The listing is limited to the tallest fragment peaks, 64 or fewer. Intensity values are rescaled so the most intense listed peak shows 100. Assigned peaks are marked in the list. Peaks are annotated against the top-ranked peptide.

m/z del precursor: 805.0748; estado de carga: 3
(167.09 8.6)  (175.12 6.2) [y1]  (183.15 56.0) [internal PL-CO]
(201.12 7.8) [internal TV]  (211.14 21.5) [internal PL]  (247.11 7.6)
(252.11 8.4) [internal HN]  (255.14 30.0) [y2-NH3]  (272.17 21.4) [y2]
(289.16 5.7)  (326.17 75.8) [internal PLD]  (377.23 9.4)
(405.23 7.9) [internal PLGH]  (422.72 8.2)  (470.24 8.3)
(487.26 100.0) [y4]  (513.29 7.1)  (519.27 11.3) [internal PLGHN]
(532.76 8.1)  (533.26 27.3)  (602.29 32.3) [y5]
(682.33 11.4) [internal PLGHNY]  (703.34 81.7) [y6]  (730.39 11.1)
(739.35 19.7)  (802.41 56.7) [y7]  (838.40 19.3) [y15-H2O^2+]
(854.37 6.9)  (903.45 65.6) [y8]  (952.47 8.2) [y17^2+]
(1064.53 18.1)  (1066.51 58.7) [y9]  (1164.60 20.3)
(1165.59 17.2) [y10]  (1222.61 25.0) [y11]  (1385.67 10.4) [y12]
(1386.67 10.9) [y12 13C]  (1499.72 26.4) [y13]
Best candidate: LAPLDPLGHNYGVYTVTDQSPR (0.99)
PTMs: none
Theoretical neutral mass: 2412.2074 Da
Bond coverage: 13 of 21
Order taken from the database: L1-D5, P6-H9, Q19-S20

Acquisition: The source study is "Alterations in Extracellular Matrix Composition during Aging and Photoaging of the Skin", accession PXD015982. Source species: Homo sapiens. Experimental condition: material: skin, forearm (sun-exposed); extract: insoluble ECM fraction (CNBr digest). Digestion: trypsin. The data come from LTQ Orbitrap Velos.